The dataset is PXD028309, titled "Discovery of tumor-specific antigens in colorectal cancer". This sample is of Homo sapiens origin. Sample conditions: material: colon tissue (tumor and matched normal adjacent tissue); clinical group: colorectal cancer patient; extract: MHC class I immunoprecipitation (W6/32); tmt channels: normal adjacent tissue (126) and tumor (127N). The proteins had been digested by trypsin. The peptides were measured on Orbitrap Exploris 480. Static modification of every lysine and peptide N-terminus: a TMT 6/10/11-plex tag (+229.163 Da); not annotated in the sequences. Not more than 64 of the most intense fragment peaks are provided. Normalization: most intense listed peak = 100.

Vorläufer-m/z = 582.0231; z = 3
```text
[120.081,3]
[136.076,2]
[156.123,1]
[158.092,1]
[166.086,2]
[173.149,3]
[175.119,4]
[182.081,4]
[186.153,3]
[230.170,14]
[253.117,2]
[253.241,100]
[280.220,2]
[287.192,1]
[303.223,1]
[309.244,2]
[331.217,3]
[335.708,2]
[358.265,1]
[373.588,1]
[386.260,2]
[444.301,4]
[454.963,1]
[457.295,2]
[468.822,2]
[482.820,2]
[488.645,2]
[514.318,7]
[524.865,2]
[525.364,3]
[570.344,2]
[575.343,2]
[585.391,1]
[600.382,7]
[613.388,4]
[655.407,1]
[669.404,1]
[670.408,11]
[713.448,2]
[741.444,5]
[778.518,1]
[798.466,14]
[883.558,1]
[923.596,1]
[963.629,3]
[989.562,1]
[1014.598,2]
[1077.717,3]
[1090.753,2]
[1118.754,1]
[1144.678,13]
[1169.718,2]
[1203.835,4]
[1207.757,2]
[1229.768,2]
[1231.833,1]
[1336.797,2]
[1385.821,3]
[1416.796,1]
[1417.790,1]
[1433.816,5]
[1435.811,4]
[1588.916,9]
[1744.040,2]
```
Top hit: TIMPKDIQLAR
Conf.: very high
Error: -0.4 ppm; Backbone bonds with an ion: 6 of 10; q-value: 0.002; Observed mass: 1743.047 Da; Specificity: one end was not made by the enzyme
Annotated peaks: y1-17 158.092, y1 175.119, tag ion 230.170, a1 303.223, b1 331.217, b2 444.301, b3 575.343, y5 600.382, b9-17^2+ 741.444, b6 1144.678, y8 1169.718, b8 1385.821